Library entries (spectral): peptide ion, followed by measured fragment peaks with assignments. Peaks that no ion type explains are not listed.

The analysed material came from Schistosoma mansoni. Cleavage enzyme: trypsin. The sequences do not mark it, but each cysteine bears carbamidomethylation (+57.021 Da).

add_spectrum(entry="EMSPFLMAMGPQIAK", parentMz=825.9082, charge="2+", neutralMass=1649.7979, peakList={120.081: (51, "immonium F"), 129.102: (40, "y(1)-H2O"), 130.086: (17, "y(1)-NH3"), 147.113: (26, "y(1)"), 200.139: (70, "y(2)-H2O"), 218.150: (17, "y(2)"), 233.095: (20, "a(2)"), 331.235: (9, "y(3)"), 332.161: (8, "internal SPF"), 339.204: (8, "internal PQI"), 358.212: (12, "internal PFL"), 556.346: (30, "y(5)"), 613.366: (68, "y(6)"), 744.408: (44, "y(7)"), 815.445: (72, "y(8)"), 946.482: (100, "y(9)"), 1059.566: (49, "y(10)"), 1303.682: (28, "y(12)")})
Confidence in the match: firm

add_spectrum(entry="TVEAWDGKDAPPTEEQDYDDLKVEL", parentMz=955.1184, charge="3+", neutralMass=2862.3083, peakList={201.123: (96, "b(2)"), 243.134: (35, "y(2)-H2O"), 312.156: (13, "b(3)-H2O"), 330.165: (54, "b(3)"), 357.214: (12, "internal DLK"), 401.203: (29, "b(4)"), 416.177: (10, "internal DGKD"), 425.204: (18, "internal PPTE"), 488.307: (42, "y(4)"), 554.246: (24, "internal PPTEE"), 601.393: (20, "y(5)"), 702.309: (14, "b(6)"), 984.438: (16, "b(9)-H2O"), 994.505: (17, "y(8)"), 1002.452: (45, "b(9)"), 1073.486: (100, "b(10)"), 1109.535: (19, "y(9)"), 1170.534: (11, "b(11)"), 1366.630: (11, "y(11)"), 1693.764: (17, "y(14)"), 1790.839: (28, "y(15)")})
Confidence in the match: good